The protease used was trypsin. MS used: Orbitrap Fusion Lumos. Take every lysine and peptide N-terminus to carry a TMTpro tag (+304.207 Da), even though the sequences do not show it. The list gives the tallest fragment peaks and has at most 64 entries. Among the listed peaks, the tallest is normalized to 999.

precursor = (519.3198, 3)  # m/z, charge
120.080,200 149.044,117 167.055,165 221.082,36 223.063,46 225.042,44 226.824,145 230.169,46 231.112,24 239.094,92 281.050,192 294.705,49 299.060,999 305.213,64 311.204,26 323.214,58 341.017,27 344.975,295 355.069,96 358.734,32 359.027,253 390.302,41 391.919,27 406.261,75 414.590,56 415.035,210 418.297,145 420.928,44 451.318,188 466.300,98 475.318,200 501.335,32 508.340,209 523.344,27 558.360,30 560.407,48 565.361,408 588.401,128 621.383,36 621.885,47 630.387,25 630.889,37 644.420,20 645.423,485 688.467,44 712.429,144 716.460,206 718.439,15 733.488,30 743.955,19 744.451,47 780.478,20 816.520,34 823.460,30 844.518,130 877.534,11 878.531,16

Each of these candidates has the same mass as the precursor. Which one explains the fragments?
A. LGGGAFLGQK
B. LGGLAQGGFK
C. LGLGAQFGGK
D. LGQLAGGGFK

LGLGAQFGGK, choice C. b and y ion matches: 3 for A, 7 for B, 10 for C and 6 for D.

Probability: 99%
Marked peaks: 451.318: y1 +K, 508.340: y2 +G, 565.361: y3 +G, 712.429: y4 +F, 418.297: b1 +L, 475.318: b2 +G, 588.401: b3 +L, 645.423: b4 +G, 716.460: b5 +A, 844.518: b6 +Q, 823.460: y5-NH3, 390.302: a1, 560.407: a3, 688.467: a5, 816.520: a6, 120.080: Imm-F, 305.213: tag ion